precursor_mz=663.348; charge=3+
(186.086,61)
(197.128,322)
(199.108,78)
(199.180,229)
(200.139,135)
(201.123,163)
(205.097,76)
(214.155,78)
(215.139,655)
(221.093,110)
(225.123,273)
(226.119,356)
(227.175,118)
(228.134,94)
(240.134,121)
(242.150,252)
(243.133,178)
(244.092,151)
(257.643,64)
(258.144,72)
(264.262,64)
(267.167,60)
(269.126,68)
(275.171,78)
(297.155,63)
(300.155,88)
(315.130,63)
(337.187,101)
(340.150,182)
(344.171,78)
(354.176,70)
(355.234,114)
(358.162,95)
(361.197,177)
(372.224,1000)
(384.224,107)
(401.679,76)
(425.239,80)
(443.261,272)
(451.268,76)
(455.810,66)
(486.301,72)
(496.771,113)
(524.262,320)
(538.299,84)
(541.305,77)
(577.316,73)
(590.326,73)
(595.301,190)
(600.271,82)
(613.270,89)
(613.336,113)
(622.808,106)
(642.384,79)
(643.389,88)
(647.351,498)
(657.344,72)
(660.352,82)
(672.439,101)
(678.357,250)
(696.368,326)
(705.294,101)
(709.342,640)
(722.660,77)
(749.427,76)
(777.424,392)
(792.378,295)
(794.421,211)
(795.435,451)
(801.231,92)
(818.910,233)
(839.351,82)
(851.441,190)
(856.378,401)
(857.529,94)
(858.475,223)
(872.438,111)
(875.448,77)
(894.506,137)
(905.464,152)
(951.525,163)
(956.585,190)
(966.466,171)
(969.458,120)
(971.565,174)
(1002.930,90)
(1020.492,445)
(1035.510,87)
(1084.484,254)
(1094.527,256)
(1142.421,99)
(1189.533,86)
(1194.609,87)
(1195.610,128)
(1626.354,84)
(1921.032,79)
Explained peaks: 275.171 is y2 | 372.224 is y3 | 443.261 is y4 | 590.326 is y5 | 647.351 is y6 | 794.421 is y7 | 851.441 is y8 | 966.466 is y9 | 1094.527 is y11 | 201.123 is b2 | 451.268 is b4 | 538.299 is b5 | 696.368 is b7 | 795.435 is b8 | 894.506 is b9 | 951.525 is b10 | 1194.609 is b13 | 258.144 is y2-NH3 | 678.357 is b7-H2O | 777.424 is b8-H2O | 657.344 is p-H2O(3+) | 228.134 is internal VGA | 244.092 is internal GAD | 297.155 is internal APQ | 1195.610 is b13+i
Sequences that fit:
1) VTIHSGTVVGADGFGFAPQK, 99%
Matched intensity: 34%
Backbone bonds with an ion: 15 of 19
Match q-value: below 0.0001
Taxon: Chlorobaculum tepidum
Neutral mass: 1987.022 Da
Another precursor seems to contribute: ELDLM[Oxidation]NAYWR (2+), giving 243.133 is b2 | 358.162 is b3 | 361.197 is y2 | 524.262 is y3 | 595.301 is y4 | 709.342 is y5 | 856.378 is y6 | 969.458 is y7 | 1084.484 is y8

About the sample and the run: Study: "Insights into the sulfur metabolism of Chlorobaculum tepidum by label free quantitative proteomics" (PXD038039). The sample comes from Chlorobaculum tepidum TLS. Sample conditions: material: whole cell lysate; time: 40 hours post incubation. Protease: trypsin. Note that fragmentation was by HCD.